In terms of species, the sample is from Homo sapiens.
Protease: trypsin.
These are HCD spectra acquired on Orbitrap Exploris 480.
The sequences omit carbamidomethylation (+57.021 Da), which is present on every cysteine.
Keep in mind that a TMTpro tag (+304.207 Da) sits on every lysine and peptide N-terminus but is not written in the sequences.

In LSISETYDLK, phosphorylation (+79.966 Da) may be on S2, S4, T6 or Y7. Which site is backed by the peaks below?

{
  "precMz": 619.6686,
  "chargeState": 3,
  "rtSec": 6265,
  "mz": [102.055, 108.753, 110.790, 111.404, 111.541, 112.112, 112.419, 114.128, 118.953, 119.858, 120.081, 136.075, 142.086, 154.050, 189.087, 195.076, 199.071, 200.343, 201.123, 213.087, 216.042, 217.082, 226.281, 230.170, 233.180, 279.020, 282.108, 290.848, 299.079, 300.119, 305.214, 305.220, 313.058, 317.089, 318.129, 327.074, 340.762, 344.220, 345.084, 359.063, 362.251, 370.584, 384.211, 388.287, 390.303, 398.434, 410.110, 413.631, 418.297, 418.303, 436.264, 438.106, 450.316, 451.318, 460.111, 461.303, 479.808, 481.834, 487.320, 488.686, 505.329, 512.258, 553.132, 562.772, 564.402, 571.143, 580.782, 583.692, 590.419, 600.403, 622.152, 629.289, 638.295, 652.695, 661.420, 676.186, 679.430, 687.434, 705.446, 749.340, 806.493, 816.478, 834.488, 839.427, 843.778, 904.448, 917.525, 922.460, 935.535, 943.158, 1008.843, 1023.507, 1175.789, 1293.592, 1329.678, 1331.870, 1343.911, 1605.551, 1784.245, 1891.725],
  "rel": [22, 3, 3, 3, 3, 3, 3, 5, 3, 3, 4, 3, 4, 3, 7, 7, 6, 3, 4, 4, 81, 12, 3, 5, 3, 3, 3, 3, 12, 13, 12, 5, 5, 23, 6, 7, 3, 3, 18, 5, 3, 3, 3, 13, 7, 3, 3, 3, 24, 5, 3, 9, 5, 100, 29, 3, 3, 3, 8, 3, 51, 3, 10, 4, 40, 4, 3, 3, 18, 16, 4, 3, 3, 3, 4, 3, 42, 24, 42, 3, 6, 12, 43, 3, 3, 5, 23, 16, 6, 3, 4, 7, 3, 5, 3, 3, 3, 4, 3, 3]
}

The modification resides on Y7; written in full, LSISETY[Phospho]DLK. A modification at Y7 accounts for y4+ at 922.460 and b6+ at 935.535, whereas one at T6 does not. The fragment evidence, b4+ at 705.446, b5+ at 834.488 and y4+ at 922.460, agrees with Y7 but not with S4. The modification must be on Y7, not on S2, to fit b2+ at 505.329, b4+ at 705.446 and b5+ at 834.488.

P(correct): 0.99
Interpreted peaks:
mz,ion
102.055,imm(E)
136.075,imm(Y)
189.087,internal-SE-CO
199.071,internal-SE-H2O
201.123,internal-SI
216.042,imm(Y(ph))
217.082,internal-SE
300.119,internal-SET-H2O
305.214,tag ion
317.089,internal-TY[Phospho]-CO
318.129,internal-SET
327.074,internal-TY[Phospho]-H2O
345.084,internal-TY[Phospho]
359.063,internal-Y[Phospho]D
390.303,a1+
418.297,b1+
451.318,y1+
460.111,internal-TY[Phospho]D
487.320,b2-H2O+
505.329,b2+
512.258,y5++
564.402,y2+
590.419,a3+
600.403,b3-H2O+
661.420,y3-H2O+
679.430,y3+
687.434,b4-H2O+
705.446,b4+
806.493,a5+
816.478,b5-H2O+
834.488,b5+
904.448,y4-H2O+
917.525,b6-H2O+
922.460,y4+
935.535,b6+
1023.507,y5+
1293.592,b8+